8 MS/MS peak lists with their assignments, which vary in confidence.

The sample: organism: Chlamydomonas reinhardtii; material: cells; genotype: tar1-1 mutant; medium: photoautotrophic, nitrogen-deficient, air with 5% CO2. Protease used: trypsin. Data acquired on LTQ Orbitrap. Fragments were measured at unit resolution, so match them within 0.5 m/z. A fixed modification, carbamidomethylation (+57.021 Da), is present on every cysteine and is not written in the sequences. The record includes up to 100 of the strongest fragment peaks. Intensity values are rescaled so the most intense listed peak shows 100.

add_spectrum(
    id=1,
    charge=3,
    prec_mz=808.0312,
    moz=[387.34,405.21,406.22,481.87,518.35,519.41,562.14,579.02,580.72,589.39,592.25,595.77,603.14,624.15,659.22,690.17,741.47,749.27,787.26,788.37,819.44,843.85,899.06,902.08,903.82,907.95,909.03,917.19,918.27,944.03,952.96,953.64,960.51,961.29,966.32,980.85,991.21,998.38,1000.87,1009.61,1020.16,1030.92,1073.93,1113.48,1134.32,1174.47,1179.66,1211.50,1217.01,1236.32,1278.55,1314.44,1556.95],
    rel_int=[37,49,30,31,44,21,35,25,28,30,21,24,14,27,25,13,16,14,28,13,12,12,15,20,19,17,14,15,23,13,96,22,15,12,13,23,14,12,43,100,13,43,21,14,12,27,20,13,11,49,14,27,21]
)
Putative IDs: {"FVDLGADS(ph)LDTVEIMM(ox)ALEEK": 0.40, "FVDLGADSLDT(ph)VEIMM(ox)ALEEK": 0.30, "FVDLGADSLDT(ph)VEIM(ox)MALEEK": 0.15}
Too few site-determining ions to place the modification firmly.
Peak labels (first sequence): y3 = 405.21; y4 = 518.35; y4 isotope = 519.41; y5 = 589.39; b15++ or y14-H2O++ = 843.85; b17-H2O++ = 944.03; b17++ = 952.96; b18-H3PO4++ = 960.51; b9 = 998.38; b18-H2O++ = 1000.87; b18++ = 1009.61; y18++ = 1030.92; b19++ = 1073.93; b10 = 1113.48

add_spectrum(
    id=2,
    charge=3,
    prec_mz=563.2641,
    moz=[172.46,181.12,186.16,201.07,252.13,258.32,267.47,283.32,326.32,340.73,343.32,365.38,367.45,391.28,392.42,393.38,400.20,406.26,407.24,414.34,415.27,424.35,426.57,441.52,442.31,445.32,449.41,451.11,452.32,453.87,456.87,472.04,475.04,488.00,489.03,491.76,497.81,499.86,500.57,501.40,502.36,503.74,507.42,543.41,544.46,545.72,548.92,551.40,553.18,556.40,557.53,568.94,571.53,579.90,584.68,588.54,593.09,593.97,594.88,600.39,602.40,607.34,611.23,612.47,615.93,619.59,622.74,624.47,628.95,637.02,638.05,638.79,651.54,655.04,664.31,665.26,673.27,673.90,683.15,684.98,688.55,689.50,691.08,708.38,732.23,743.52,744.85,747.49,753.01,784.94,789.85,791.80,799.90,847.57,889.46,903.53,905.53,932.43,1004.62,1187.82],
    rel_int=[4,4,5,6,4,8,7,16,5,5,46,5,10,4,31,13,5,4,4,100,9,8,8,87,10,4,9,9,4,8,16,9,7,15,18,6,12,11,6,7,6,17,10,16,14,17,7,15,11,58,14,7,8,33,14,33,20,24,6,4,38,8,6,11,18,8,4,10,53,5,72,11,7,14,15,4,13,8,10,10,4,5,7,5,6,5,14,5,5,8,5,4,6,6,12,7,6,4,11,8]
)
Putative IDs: {"LSS(ph)PTHSVDGAAAAPAR": 0.80, "LS(ph)SPTHSVDGAAAAPAR": 0.15}
Too few site-determining ions to place the modification firmly.
Peak labels (first sequence): b2 = 201.07; y3 = 343.32; y9++ = 400.20; y4 = 414.34; y4 isotope = 415.27; b8++ = 445.32; b9-H3PO4++ = 453.87; y6 = 556.40; b12++ = 602.40; y13++ = 612.47; b14-H3PO4++ = 624.47; b13-H2O++ = 628.95; b13++ = 638.05; b14-H2O++ = 664.31; b14++ or b15-H3PO4++ = 673.27; b16-H3PO4++ = 708.38; b8 = 889.46; b9 = 1004.62

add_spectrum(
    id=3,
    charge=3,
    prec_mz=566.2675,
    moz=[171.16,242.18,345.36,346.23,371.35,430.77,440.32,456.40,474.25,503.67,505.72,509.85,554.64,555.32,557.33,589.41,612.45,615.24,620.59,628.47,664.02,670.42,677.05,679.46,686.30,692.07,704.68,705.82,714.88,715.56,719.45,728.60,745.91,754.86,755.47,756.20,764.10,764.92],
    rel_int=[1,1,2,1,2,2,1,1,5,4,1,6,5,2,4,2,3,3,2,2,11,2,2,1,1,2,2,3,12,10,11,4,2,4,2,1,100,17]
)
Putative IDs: {"AVAESLVS(ph)RDDEGLR": 0.75, "AVAES(ph)LVSRDDEGLR": 0.25}
Too few site-determining ions to place the modification firmly.
Peak labels (first sequence): y3 = 345.36; y7++ = 430.77; y4 = 474.25; b11++ = 612.45; y10++ = 620.59; y11++ = 664.02; b7 = 670.42; b12++ = 677.05; y13-H3PO4++ = 714.88; y12-H2O++ = 719.45; y12++ = 728.60; y13-H2O++ = 754.86; y13++ = 764.10

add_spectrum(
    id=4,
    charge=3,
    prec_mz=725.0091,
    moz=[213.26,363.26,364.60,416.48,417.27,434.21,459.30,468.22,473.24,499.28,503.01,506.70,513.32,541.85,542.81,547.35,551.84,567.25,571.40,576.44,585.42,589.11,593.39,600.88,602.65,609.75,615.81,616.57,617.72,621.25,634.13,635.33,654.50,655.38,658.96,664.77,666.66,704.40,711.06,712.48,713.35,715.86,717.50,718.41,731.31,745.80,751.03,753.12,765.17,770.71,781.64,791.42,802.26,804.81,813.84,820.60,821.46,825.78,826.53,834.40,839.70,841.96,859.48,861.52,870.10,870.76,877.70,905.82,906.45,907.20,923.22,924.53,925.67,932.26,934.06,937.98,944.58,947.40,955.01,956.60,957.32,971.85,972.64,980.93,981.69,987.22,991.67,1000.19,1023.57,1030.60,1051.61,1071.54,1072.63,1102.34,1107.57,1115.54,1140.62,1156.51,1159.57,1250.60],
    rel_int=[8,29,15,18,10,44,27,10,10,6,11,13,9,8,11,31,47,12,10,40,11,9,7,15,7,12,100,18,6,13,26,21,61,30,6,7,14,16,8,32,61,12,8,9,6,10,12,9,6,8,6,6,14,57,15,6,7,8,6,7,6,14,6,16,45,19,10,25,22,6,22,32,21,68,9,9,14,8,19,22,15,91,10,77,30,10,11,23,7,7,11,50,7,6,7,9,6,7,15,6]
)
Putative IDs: {"VIPPPS(ph)PGVFS(ph)PGSFLATSR": 0.90, "VIPPPS(ph)PGVFSPGS(ph)FLATSR": 0.05}
Too few site-determining ions to place the modification firmly.
Modified residues: phosphorylation on S6 and phosphorylation on S11; Bond coverage: 9 of 19
Peak labels (first sequence): b2 = 213.26; y3 = 363.26; y4 = 434.21; y9++ = 468.22; y10-H3PO4++ = 503.01; y5 = 547.35; y10++ = 551.84; y11-H3PO4++ = 576.44; y13-H3PO4++ = 654.50; b14-H2O++ = 731.31; b15-H3PO4++ = 765.17; b15-H2O++ = 804.81; b15++ = 813.84; b16-H2O++ = 861.52; b16++ = 870.76; b9 = 924.53; b9 isotope = 925.67; y17++ or y18-H3PO4++ = 932.26; b18++ = 956.60; y18++ = 980.93; b19++ = 1000.19; b10 = 1071.54; b10 isotope = 1072.63; b11-H3PO4 = 1140.62; y12-H3PO4 = 1250.60

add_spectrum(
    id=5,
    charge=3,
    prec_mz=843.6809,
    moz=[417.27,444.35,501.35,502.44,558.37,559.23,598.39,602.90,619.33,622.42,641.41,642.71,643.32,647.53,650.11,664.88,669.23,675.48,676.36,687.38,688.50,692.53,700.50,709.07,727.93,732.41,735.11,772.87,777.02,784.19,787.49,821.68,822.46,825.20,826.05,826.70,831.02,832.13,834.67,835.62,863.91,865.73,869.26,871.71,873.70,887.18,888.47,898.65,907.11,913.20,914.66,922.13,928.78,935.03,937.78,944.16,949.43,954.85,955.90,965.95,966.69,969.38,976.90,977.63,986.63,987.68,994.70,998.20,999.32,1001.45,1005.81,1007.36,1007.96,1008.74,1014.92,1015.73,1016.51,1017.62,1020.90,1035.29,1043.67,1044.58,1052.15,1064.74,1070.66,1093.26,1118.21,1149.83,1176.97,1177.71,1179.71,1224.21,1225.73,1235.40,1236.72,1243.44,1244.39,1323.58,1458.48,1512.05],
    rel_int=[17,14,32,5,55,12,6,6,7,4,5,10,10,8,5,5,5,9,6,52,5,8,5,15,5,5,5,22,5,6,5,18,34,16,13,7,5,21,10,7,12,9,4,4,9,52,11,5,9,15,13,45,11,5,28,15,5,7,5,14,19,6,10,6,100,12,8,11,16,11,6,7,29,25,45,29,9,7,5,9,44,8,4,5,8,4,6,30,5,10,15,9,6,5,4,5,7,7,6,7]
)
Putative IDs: {"S(ph)M(ox)SIKNPM(ox)YEGYESLEGGPDGR": 0.65, "SM(ox)S(ph)IKNPM(ox)YEGYESLEGGPDGR": 0.35}
Too few site-determining ions to place the modification firmly.
Peak labels (first sequence): b4-H3PO4 = 417.27; y4 = 444.35; y5 = 501.35; y5 isotope = 502.44; y6 = 558.37; y6 isotope = 559.23; b10-H3PO4++ = 598.39; b5 = 643.32; y7 = 687.38; y7 isotope = 688.50; b13-H3PO4++ = 772.87; b14++ = 865.73; y16++ = 887.18; b15-H2O++ = 913.20; b15++ = 922.13; b16-H3PO4++ = 937.78; y17++ = 944.16; b17-H3PO4++ = 965.95; b16++ = 986.63; b18-H3PO4++ = 994.70; b8 = 1001.45; y18++ = 1007.96; b17++ = 1014.92; y10 = 1016.51; y10 isotope = 1017.62; b18++ = 1043.67; y19++ = 1064.74; b20++ = 1149.83; y11 = 1179.71; y12 = 1236.72

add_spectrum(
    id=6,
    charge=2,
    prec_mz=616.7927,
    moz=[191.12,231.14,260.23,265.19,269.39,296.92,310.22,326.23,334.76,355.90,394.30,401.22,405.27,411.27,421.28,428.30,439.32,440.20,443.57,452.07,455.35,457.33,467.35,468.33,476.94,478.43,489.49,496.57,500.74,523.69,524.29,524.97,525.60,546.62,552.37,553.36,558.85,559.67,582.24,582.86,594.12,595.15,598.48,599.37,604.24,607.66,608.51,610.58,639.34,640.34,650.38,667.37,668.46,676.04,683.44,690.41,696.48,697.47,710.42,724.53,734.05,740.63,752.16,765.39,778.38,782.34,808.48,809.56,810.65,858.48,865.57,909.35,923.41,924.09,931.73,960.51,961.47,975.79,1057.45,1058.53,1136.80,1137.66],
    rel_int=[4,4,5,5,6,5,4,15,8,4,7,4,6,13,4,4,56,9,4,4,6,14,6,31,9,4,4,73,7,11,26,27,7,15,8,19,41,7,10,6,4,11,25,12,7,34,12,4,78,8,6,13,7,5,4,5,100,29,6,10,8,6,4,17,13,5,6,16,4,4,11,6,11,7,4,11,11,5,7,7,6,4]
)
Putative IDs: {"AAS(ph)GGLGGGGPPVR": 0.99}
Modified residues: phosphorylation on S3; Bond coverage: 7 of 13
Peak labels: b3 = 310.22; b5-H3PO4 = 326.23; y9++ = 405.27; b6-H3PO4 = 439.32; b6-H3PO4 isotope = 440.20; y4 = 468.33; b8-H3PO4 = 553.36; y6 = 582.24; b7 = 594.12; prec-H2O++ = 607.66; y7 = 639.34; y7 isotope = 640.34; b10-H3PO4 = 667.37; b10-H3PO4 isotope = 668.46; b9-H2O = 690.41; y8 = 696.48; y8 isotope = 697.47; b10 = 765.39; y9 = 809.56; y9 isotope = 810.65; y11 = 923.41; b13-H3PO4 = 960.51; b13 = 1058.53

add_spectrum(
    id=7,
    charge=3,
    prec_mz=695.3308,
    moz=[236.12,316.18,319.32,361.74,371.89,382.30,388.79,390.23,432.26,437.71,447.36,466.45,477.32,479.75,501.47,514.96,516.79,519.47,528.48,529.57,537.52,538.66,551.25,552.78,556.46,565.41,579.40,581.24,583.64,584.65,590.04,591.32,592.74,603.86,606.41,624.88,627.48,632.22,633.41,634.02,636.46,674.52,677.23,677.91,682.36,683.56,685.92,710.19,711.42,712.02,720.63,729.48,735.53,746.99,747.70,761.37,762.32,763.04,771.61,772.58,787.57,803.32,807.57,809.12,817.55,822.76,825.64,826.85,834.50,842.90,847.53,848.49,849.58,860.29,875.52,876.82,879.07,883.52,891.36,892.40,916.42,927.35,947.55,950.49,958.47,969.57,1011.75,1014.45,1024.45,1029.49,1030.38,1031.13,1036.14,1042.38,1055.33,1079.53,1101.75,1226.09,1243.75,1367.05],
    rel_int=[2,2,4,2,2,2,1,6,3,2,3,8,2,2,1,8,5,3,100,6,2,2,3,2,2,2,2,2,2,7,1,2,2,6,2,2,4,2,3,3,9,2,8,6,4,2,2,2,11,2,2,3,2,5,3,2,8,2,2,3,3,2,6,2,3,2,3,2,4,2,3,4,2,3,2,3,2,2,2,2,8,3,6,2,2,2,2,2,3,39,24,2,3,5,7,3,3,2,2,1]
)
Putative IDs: {"SRGS(ph)LDGYLPPVVASDASGR": 0.35, "S(ph)RGSLDGYLPPVVASDASGR": 0.35, "SRGSLDGY(ph)LPPVVASDASGR": 0.25}
Too few site-determining ions to place the modification firmly.
Peak labels (first sequence): y3 = 319.32; y4 = 390.23; b9-H3PO4++ = 466.45; y10++ = 479.75; b10-H3PO4++ = 514.96; y11++ = 528.48; b13++ = 711.42; b14++ = 746.99; y8 = 762.32; b17-H3PO4++ = 834.50; b8 = 916.42; y10 = 958.47; b9 = 1029.49; b9 isotope = 1030.38

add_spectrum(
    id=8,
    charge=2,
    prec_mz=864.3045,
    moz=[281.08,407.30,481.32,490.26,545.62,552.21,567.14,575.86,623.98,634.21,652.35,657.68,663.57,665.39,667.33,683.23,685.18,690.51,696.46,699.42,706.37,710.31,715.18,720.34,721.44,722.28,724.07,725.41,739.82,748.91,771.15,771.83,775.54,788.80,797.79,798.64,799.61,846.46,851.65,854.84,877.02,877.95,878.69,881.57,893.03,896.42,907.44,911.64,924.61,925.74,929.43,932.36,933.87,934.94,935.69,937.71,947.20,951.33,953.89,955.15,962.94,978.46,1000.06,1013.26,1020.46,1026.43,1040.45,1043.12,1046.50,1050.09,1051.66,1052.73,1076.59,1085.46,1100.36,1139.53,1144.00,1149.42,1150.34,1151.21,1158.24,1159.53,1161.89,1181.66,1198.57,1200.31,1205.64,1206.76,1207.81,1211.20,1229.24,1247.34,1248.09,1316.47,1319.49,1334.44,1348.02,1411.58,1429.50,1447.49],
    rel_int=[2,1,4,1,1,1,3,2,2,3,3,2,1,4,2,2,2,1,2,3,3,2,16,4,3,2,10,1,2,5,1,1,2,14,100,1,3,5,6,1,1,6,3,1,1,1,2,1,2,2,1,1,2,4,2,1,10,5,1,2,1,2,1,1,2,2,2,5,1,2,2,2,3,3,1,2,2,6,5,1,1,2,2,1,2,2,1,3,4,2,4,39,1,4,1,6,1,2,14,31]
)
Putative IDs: {"EPS(ph)EEEDM(ox)GFSLFD": 0.99}
Modified residues: phosphorylation on S3 and oxidation on M8; Bond coverage: 4 of 13
Peak labels: y2 = 281.08; y4 = 481.32; b5-H2O = 634.21; b6-H3PO4 = 683.23; y6 = 685.18; y8 = 947.20; b8 = 1043.12; b10-H3PO4 = 1149.42; b10-H3PO4 isotope = 1150.34; b10-H2O = 1229.24; b10 = 1247.34; b12-H2O = 1429.50; b12 = 1447.49